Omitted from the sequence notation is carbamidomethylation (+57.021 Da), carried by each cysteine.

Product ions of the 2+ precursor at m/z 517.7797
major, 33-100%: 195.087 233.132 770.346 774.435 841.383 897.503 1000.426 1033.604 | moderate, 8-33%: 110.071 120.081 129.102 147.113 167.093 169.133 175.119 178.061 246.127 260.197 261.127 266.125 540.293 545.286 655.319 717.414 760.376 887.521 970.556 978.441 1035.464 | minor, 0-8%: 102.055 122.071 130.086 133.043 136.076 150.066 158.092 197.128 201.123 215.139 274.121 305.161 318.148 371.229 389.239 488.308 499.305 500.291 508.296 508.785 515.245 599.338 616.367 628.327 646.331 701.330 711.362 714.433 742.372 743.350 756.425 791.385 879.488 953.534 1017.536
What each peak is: 102.055 is imm E; 129.102 is y_1-H2O; 130.086 is y_1-NH3; 147.113 is y_1; 197.128 is b_2-CH4SO; 233.132 is a_2; 260.197 is y_2; 261.127 is b_2; 318.148 is b_3; 371.229 is y_3-H2O; 389.239 is y_3; 488.308 is y_4; 599.338 is y_5-NH3; 616.367 is y_5; 711.362 is b_7-CH4SO; 717.414 is y_6; 756.425 is y_7-H2O; 774.435 is y_7; 887.521 is y_8
Top candidate: M[+15.9949]LGTQVEIK, 99%
Theoretical neutral mass: 1033.5478 Da
Mass error: -2.8 ppm
Cleavage: one end was not made by the enzyme

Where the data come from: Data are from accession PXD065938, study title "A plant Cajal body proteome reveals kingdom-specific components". Source organism: Nicotiana benthamiana. Recorded for this sample: material: leaf nuclear fractions and isolated Cajal bodies; extract: fluorescence-activated sorted nuclei and particles, crosslink reversed; method: label-free, Orbitrap Exploris 480, top20 HCD; pooled peak list. Protein digestion was performed with trypsin. Fragments with a clear isotope pattern were recalculated as singly charged ions.